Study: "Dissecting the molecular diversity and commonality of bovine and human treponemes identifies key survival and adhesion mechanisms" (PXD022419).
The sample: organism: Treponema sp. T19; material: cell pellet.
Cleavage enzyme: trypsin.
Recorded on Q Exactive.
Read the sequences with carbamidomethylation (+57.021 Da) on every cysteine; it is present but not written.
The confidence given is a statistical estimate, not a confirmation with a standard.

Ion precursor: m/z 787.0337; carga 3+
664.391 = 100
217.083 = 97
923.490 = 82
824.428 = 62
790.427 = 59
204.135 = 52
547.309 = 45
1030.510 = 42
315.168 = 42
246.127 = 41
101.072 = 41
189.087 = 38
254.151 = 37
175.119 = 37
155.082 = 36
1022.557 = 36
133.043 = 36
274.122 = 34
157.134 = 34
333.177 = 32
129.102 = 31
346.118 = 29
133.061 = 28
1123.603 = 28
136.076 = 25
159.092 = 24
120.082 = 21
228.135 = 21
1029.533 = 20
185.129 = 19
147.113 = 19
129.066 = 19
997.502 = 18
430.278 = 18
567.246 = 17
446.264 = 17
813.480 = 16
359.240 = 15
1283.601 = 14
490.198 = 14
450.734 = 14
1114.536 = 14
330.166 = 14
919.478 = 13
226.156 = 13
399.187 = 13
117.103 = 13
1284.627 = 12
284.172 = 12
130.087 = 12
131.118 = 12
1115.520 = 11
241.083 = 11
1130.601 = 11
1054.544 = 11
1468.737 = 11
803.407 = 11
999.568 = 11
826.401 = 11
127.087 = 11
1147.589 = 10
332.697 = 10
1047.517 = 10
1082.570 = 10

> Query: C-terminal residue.
Arginine, R.

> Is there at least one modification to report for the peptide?
No, none.

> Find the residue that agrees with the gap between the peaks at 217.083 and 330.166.
The match is leucine or isoleucine (L/I): gap 113.083, residue mass 113.084.

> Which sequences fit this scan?
SELCIQCGQCTVVCPHAAIR
Confidence: 0.99
Other contenders: none close

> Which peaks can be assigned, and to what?
101.072 Imm-Q; 133.043 Imm-C(cam); 175.119 y1; 189.087 a2; 217.083 b2; 284.172 y5^2; 330.166 b3; 332.697 y6^2; 346.118 internal QCG; 359.240 y3; 430.278 y4; 490.198 b4; 664.391 y6; 824.428 y7; 923.490 y8; 1022.557 y9; 1123.603 y10

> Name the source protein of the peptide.
Pyruvate:ferredoxin (Flavodoxin) oxidoreductase (HMPREF9195_00206, A0AA87NRN2, Treponema medium), residues 693 to 712.

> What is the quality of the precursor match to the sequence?
Calculated m/z 787.0306 implies an error of +3.9 ppm.

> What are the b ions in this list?
b2, b3 and b4.

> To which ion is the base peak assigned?
That peak, m/z 664.391, is y6: the last 6 residues (PHAAIR), charge 1+.